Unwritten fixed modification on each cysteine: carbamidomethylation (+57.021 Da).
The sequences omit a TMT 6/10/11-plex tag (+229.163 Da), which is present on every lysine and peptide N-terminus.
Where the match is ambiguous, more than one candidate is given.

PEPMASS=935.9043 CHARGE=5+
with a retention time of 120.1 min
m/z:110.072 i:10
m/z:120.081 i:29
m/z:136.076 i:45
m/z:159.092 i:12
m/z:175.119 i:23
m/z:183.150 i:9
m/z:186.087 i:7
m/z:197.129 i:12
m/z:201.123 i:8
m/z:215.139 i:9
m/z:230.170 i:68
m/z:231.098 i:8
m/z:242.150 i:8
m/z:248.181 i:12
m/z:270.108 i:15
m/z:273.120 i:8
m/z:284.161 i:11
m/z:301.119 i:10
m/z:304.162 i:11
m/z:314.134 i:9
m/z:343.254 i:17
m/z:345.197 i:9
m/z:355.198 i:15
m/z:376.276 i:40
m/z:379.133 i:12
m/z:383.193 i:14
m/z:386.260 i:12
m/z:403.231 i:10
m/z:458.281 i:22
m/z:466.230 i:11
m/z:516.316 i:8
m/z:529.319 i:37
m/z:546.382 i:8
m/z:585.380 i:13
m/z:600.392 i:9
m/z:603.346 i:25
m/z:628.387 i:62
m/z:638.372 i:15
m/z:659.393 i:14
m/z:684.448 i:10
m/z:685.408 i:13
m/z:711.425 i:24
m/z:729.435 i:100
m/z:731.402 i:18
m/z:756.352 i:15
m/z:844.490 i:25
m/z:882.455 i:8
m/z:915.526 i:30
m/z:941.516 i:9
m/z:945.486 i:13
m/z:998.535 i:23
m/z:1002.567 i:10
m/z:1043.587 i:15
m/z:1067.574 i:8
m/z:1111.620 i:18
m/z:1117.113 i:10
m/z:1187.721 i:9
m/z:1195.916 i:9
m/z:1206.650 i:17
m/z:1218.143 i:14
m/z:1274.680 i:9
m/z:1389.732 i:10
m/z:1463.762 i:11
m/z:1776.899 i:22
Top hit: IDAVTPDGITSGQITSVNELSDVKPTDWAYQALQSLVER (90%)
PTMs: only the fixed ones; Calculated mass: 4674.4434 Da; Mass error: +8.9 ppm; Matched intensity: 72%; Bond coverage: 24 of 38; Neutral mass: 4674.485 Da
Identified fragments: 136.076 Imm-Y | 159.092 Imm-W | 175.119 y1 | 186.087 internal GQ | 197.129 internal IT-H2O | 201.123 internal VT | 215.139 internal IT | 230.170 cleaved tag | 242.150 internal QI | 270.108 internal PDG | 273.120 internal SGQ | 304.162 y2 | 314.134 internal TPD | 343.254 b1 | 383.193 internal PDGI | 403.231 y3 | 458.281 b2 | 516.316 y4 | 529.319 b3 | 600.392 a4 | 603.346 y5 | 628.387 b4 | 659.393 internal SDVK | 711.425 b5-H2O | 729.435 b5 | 731.402 y6 | 844.490 y7 | 915.526 y8 | 941.516 b7 | 998.535 b8 | 1043.587 y9 | 1067.574 y16(2+) | 1111.620 b9 | 1117.113 y17(2+) | 1206.650 y10 | 1218.143 y19(2+) | 1274.680 y20(2+) | 1463.762 y12 | 1776.899 y15

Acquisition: The biological material was derived from Synechococcus elongatus PCC 7942 = FACHB-805. For digestion, trypsin was used.